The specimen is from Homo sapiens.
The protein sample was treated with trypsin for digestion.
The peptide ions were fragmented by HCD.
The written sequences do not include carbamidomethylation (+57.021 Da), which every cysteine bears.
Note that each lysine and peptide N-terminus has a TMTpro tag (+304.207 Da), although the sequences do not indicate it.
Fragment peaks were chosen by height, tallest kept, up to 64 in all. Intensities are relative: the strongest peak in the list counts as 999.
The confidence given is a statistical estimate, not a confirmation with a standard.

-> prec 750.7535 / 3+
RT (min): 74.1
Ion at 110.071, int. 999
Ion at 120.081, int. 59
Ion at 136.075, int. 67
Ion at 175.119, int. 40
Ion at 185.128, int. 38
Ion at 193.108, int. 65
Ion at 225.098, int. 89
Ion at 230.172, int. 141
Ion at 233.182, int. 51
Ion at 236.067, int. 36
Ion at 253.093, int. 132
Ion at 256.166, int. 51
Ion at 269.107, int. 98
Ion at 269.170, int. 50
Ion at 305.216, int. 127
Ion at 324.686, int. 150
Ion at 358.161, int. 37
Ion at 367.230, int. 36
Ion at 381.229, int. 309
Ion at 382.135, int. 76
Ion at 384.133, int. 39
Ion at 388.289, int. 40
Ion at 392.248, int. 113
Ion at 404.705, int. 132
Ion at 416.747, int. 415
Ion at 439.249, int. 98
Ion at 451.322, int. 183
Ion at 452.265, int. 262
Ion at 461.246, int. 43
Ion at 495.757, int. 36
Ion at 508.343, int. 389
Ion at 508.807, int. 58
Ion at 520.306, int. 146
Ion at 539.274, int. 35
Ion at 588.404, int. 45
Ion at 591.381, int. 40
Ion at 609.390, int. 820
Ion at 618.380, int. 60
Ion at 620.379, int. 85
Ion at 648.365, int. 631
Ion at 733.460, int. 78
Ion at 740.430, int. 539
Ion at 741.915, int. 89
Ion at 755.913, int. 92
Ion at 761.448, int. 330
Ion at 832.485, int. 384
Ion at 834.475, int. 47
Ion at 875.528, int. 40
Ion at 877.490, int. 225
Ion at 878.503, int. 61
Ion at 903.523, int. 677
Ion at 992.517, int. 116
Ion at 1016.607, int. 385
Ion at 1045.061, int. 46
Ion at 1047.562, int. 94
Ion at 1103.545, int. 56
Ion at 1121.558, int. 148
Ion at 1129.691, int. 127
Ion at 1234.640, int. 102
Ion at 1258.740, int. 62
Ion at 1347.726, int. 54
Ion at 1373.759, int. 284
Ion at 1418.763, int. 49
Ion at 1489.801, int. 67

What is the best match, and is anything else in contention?
SQQIAALIEDHMTGK
Match probability: 0.99
Also possible: none in contention

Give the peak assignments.
451.32 y1; 508.34 y2; 609.39 y3; 740.43 y4; 877.49 y5; 439.25 y5^2; 992.52 y6; 1121.56 y7; 1234.64 y8; 1347.73 y9; 1418.76 y10; 1489.80 y11; 392.25 b1; 520.31 b2; 648.37 b3; 761.45 b4; 832.49 b5; 903.52 b6; 1016.61 b7; 1129.69 b8; 1258.74 b9; 1373.76 b10; 755.91 b11^2; 591.38 y3-H2O; 1103.55 y7-H2O; 875.53 a6; 185.13 internal IA; 225.10 internal DH-CO; 253.09 internal DH; 256.17 internal IAA; 269.11 internal HM; 358.16 internal IED; 382.14 internal EDH; 384.13 internal DHM; 110.07 imm. H; 305.22 intact tag

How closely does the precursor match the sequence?
Against the calculated m/z of 750.7518, the error is +2.3 ppm.

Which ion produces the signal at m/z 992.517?
Peak at m/z 992.517, assigned y6: the last 6 residues (DHMTGK), charge 1+.

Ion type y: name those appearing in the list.
y1, y2, y3, y4, y5, y6, y7, y8, y9, y10 and y11.

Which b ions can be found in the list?
b1, b2, b3, b4, b5, b6, b7, b8, b9, b10 and b11.